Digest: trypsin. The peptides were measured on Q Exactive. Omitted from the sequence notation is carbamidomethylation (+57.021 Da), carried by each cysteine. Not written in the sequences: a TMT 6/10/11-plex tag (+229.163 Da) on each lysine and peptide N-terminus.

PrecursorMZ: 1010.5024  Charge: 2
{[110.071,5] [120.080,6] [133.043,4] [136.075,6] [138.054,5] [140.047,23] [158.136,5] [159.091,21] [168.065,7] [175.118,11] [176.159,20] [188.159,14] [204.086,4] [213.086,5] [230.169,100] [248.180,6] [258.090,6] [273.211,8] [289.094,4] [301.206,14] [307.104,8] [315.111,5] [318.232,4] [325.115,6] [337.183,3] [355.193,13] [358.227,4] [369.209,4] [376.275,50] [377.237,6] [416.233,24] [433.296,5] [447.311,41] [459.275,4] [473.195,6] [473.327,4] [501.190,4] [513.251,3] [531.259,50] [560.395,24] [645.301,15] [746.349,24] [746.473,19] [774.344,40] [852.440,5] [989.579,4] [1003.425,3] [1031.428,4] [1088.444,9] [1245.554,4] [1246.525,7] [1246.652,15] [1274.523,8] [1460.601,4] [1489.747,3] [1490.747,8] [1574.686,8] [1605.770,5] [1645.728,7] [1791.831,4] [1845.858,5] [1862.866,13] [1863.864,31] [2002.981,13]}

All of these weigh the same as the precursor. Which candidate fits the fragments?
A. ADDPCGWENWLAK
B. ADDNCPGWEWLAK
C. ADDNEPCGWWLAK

Option C: ADDNEPCGWWLAK. Number of matched b and y ions: 12 for A, 11 for B and 16 for C.

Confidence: confident, 99%
Ions assigned: 230.169 = cleaved tag, 531.259 = b3, 376.275 = y1, 447.311 = y2, 774.344 = b5, 560.395 = y3, 416.233 = b2, 746.349 = a5, 159.091 = imm W, 746.473 = y4, 645.301 = b4, 1246.652 = y8, 301.206 = b1, 1088.444 = b8, 1274.523 = b9, 273.211 = a1, 1246.525 = a9, 258.090 = PC internal, 315.111 = PCG internal, 989.579 = y6, 501.190 = PCGW internal, 1460.601 = b10, 1031.428 = b7, 133.043 = imm C(cam), 513.251 = b3-H2O, 1489.747 = y10, 1003.425 = a7